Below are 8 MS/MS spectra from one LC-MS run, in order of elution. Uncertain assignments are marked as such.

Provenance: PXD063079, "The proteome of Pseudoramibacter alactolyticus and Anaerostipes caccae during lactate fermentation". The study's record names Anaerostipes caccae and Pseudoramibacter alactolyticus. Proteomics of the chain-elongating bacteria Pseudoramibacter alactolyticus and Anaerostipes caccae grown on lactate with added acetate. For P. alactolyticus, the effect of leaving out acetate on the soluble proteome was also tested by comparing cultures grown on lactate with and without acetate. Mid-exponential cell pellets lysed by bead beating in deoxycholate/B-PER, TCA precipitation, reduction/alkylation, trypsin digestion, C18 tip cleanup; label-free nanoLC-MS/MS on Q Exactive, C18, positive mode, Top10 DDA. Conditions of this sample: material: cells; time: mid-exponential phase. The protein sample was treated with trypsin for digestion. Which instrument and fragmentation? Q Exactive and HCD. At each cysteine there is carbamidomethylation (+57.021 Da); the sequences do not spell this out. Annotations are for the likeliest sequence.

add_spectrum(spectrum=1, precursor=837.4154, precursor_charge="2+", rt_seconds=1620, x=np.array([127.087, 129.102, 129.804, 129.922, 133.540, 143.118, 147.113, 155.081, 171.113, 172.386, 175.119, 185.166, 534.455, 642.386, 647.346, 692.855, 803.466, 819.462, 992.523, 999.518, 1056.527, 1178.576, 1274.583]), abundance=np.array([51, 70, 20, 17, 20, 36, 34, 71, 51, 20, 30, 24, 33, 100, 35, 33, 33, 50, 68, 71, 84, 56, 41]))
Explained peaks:
m/z 129.102: y1-H2O
m/z 143.118: a2
m/z 147.113: y1
m/z 171.113: b2
m/z 642.386: y6
m/z 999.518: y10
m/z 1056.527: y11
m/z 1274.583: y13
Call: VALDAM[+15.9949]GGDNAPGEIVK picked at isotope +1
Reliability: highly likely, 90%
Not ruled out: none found
Stretches of unproven order: V1-A2, L3-D4, A5-M6, G8-A11, P12-V16

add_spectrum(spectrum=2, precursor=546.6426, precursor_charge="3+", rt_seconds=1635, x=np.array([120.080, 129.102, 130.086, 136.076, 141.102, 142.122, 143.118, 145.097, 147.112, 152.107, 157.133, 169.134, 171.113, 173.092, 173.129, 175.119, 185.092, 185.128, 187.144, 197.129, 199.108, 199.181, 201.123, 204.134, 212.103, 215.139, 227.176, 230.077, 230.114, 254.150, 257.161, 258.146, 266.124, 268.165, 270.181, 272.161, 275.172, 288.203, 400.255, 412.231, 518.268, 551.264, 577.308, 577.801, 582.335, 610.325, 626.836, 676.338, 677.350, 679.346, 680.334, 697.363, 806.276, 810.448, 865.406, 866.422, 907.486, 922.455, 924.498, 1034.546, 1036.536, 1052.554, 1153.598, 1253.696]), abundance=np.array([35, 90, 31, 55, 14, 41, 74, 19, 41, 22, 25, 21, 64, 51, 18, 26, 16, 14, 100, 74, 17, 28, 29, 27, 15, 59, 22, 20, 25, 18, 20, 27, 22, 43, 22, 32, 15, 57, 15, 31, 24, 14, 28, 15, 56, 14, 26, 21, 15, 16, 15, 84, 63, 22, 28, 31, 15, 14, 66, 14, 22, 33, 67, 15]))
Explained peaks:
m/z 129.102: y1-H2O
m/z 130.086: y1-NH3
m/z 143.118: int AV-CO
m/z 145.097: int TA-CO
m/z 147.112: y1
m/z 171.113: int AV
m/z 173.092: int TA
m/z 173.129: int VT-CO
m/z 187.144: a2
m/z 197.129: b2-H2O
m/z 201.123: int VT
m/z 212.103: int TQ-H2O
m/z 215.139: b2
m/z 230.114: int TQ
m/z 254.150: int TAV-H2O
m/z 257.161: y2-H2O
m/z 258.146: y2-NH3
m/z 266.124: int HQ
m/z 268.165: b3-H2O
m/z 270.181: int AVV
m/z 272.161: int TAV
m/z 275.172: y2
m/z 412.231: y3
m/z 518.268: y9-NH3 2+
m/z 577.308: y10 2+
m/z 582.335: y5
m/z 626.836: y11 2+
m/z 679.346: y6-H2O
m/z 680.334: y6-NH3
m/z 697.363: y6
m/z 810.448: y7
m/z 924.498: y8
m/z 1034.546: y9-H2O
m/z 1052.554: y9
m/z 1153.598: y10
Call: LTAVVTQNIDGLHQK picked at isotope +1
Reliability: almost certain, 99%
Not ruled out: none found
Stretches of unproven order: L1-T2, A3-V4, G11-L12

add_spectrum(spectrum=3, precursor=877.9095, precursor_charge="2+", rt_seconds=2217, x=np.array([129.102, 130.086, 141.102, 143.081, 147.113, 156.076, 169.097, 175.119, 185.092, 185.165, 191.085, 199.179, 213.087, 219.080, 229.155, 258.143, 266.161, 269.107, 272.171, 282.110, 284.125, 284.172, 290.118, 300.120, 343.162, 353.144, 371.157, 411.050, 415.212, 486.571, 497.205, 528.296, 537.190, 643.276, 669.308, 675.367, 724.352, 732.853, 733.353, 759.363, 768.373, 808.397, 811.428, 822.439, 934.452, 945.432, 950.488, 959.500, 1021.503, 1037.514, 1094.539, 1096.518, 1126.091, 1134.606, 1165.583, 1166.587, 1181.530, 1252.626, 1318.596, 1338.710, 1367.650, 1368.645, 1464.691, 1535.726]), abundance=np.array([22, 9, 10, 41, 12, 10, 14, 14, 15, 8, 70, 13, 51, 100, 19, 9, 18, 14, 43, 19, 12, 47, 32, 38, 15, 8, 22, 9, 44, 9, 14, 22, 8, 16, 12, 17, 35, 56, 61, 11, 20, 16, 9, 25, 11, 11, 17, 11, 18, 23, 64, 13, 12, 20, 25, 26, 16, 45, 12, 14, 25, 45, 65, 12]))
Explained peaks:
m/z 129.102: y1-H2O
m/z 130.086: y1-NH3
m/z 141.102: int AP-CO
m/z 147.113: y1
m/z 169.097: int AP
m/z 185.092: int PD-CO
m/z 191.085: a2
m/z 213.087: int PD
m/z 219.080: b2
m/z 266.161: y2-H2O
m/z 269.107: int MH
m/z 282.110: int PDS-H2O
m/z 284.125: int APD
m/z 284.172: y2
m/z 290.118: b3
m/z 300.120: int PDS
m/z 371.157: int APDS
m/z 415.212: y3
m/z 528.296: y4
m/z 675.367: y5
m/z 732.853: y13 2+
m/z 733.353: y13 2+ isotope
m/z 759.363: y14-H2O 2+
m/z 768.373: y14 2+
m/z 822.439: y6
m/z 950.488: y7
m/z 1037.514: y8
m/z 1094.539: y9
m/z 1165.583: y10
m/z 1166.587: y10 isotope
m/z 1252.626: y11
m/z 1367.650: y12
m/z 1368.645: y12 isotope
m/z 1464.691: y13
m/z 1535.726: y14
Call: SMAPDSAGSQFFIMHK picked at isotope +1
Reliability: almost certain, 99%
Not ruled out: none found
Stretches of unproven order: S1-M2

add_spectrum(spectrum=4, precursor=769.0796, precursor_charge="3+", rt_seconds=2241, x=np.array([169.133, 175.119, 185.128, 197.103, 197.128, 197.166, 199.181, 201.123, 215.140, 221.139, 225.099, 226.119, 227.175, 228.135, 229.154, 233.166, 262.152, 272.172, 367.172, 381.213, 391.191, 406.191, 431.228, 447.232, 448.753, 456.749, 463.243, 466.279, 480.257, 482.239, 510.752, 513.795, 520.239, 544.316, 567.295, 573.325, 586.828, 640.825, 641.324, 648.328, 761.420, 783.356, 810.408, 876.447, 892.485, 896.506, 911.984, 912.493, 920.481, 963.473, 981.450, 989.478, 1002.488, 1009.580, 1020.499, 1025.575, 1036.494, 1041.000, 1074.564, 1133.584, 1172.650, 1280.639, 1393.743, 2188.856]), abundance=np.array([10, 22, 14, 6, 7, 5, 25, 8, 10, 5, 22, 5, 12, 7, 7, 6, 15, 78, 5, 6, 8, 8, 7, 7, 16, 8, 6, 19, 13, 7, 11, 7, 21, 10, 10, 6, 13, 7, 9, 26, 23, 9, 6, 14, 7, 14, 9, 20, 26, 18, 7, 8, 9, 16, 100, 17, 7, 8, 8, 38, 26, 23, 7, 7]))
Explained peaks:
m/z 175.119: y1
m/z 185.128: int AL
m/z 197.103: int SH-CO
m/z 201.123: int IS
m/z 225.099: int SH
m/z 262.152: y2
m/z 381.213: y6 2+
m/z 391.191: y3
m/z 456.749: b8 2+
m/z 466.279: b4
m/z 482.239: y8 2+
m/z 510.752: y9 2+
m/z 520.239: y4
m/z 567.295: y10 2+
m/z 586.828: b10 2+
m/z 640.825: y11 2+
m/z 641.324: y11 2+ isotope
m/z 648.328: y5
m/z 761.420: y6
m/z 876.447: y7
m/z 912.493: b8
m/z 920.481: y16 2+
m/z 963.473: y8
m/z 1002.488: y9-H2O
m/z 1020.499: y9
m/z 1025.575: b9
m/z 1133.584: y10
m/z 1172.650: b10
m/z 1280.639: y11
m/z 1393.743: y12
Call: KISHP[+15.9949]VYALFIGSDIKEESR
Reliability: more likely than not, 70%
Not ruled out: other, less likely, 30%

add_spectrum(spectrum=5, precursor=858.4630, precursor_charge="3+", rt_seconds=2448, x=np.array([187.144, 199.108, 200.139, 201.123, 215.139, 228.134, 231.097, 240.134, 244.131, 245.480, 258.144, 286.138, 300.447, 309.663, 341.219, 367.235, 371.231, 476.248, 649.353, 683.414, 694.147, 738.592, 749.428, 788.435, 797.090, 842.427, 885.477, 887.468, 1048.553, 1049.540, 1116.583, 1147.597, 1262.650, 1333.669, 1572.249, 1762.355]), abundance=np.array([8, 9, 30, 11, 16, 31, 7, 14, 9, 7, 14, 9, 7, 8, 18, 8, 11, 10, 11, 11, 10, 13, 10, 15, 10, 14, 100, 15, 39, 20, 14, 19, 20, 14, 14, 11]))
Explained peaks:
m/z 200.139: a2
m/z 201.123: int LS
m/z 228.134: b2
m/z 244.131: int KD
m/z 258.144: y2-NH3
m/z 286.138: int ADV
m/z 341.219: b3
m/z 476.248: y5
m/z 683.414: b6
m/z 788.435: y8
m/z 885.477: y9
m/z 1048.553: y10
m/z 1116.583: y21 2+
m/z 1147.597: y11
m/z 1262.650: y12
m/z 1333.669: y13
Call: NLLKDVGLEEKADVYPAQLSGGQK picked at isotope +1
Reliability: highly likely, 90%
Not ruled out: none found
Stretches of unproven order: N1-L2, K4-V6, G7-K11, A17-L19, S20-K24

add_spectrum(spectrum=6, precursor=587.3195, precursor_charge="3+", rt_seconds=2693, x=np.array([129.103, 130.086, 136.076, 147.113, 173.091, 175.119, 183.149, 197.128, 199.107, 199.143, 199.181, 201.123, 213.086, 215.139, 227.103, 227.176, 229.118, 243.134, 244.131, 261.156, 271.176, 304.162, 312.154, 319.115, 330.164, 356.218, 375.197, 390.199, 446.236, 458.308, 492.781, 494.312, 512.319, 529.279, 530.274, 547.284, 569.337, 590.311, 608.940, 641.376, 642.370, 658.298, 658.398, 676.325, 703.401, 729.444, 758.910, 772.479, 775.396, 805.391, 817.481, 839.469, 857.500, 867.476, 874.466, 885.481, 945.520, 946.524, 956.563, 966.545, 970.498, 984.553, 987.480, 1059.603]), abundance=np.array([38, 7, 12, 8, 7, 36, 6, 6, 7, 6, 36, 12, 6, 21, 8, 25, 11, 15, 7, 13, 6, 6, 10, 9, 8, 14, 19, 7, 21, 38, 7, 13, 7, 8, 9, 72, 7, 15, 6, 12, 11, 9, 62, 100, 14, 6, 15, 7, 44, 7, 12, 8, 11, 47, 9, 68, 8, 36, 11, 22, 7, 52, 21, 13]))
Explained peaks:
m/z 173.091: int TA
m/z 175.119: y1
m/z 199.107: int PE-CO
m/z 199.143: int VV
m/z 199.181: int LI-CO
m/z 201.123: int EV-CO
m/z 215.139: a2
m/z 227.103: int PE
m/z 227.176: int LI
m/z 229.118: int EV
m/z 243.134: b2
m/z 244.131: int TAA
m/z 304.162: y2
m/z 312.154: int VET-H2O
m/z 330.164: int VET
m/z 356.218: b3
m/z 375.197: y3
m/z 446.236: y4
m/z 492.781: b8 2+
m/z 494.312: b4-H2O
m/z 512.319: b4
m/z 529.279: y5-H2O
m/z 530.274: int RFPE
m/z 547.284: y5
m/z 641.376: b5-H2O
m/z 676.325: y6
m/z 758.910: y13 2+
m/z 775.396: y7
m/z 867.476: b7-H2O
m/z 874.466: y8
m/z 885.481: b7
m/z 956.563: a8
m/z 966.545: b8-H2O
m/z 984.553: b8
Call: ELIRFPEVVETAAER picked at isotope +1
Reliability: almost certain, 99%
Not ruled out: none found
Stretches of unproven order: E1-L2, F5-E7

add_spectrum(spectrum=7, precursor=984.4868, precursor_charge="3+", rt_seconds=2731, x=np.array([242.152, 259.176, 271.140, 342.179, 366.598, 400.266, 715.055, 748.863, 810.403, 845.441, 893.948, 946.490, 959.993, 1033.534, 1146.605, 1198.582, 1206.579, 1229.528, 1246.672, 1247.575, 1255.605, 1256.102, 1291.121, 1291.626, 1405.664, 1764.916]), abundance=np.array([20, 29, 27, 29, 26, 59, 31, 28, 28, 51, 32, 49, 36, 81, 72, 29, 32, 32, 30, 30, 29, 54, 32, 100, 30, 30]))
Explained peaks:
m/z 242.152: b3
m/z 271.140: int AAQ
m/z 342.179: int AAQA
m/z 400.266: y3
m/z 845.441: y8
m/z 946.490: y9
m/z 1033.534: y10
m/z 1146.605: y11
m/z 1255.605: y24 2+
m/z 1256.102: y24 2+ isotope
m/z 1291.121: y25 2+
m/z 1291.626: y25 2+ isotope
Call: VAAQAN[+0.9840]GAAFMHYGDTVVLSTATASDKPR picked at isotope +1
Reliability: highly likely, 90%
Not ruled out: none found
Stretches of unproven order: V1-A3, N6-V18, A22-D26, K27-R29

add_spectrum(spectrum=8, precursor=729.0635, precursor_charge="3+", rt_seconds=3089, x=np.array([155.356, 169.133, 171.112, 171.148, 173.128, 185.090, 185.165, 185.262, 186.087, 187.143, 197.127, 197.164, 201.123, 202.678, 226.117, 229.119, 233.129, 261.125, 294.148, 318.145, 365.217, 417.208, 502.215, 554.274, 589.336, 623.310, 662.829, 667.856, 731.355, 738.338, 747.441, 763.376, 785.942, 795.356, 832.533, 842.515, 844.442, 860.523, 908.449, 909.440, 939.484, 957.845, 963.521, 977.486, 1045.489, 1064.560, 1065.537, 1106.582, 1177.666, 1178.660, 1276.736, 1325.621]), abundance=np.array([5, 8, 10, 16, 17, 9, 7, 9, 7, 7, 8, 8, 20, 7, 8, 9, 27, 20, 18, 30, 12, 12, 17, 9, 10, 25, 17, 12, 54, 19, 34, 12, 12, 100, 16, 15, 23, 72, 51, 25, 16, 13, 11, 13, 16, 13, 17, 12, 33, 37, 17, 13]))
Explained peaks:
m/z 171.112: int VA
m/z 173.128: int IS-CO
m/z 201.123: int IS
m/z 229.119: int DI
m/z 233.129: int PY-CO
m/z 261.125: int PY
m/z 294.148: y2
m/z 318.145: int PYG
m/z 365.217: b7-H2O 2+
m/z 589.336: b11 2+
m/z 623.310: y5
m/z 662.829: y12 2+
m/z 731.355: y7-CH4SO
m/z 738.338: y6
m/z 747.441: b7
m/z 795.356: y7
m/z 832.533: a8
m/z 842.515: b8-H2O
m/z 844.442: y8-CH4SO
m/z 860.523: b8
m/z 908.449: y8
m/z 1177.666: b11
m/z 1178.660: b11 isotope
m/z 1276.736: b12
Call: KISFVATLPYGVIGDTDIM[+15.9949]K picked at isotope +1
Reliability: highly likely, 90%
Not ruled out: none found
Stretches of unproven order: K1-T7, P9-G11, T16-I18, M19-K20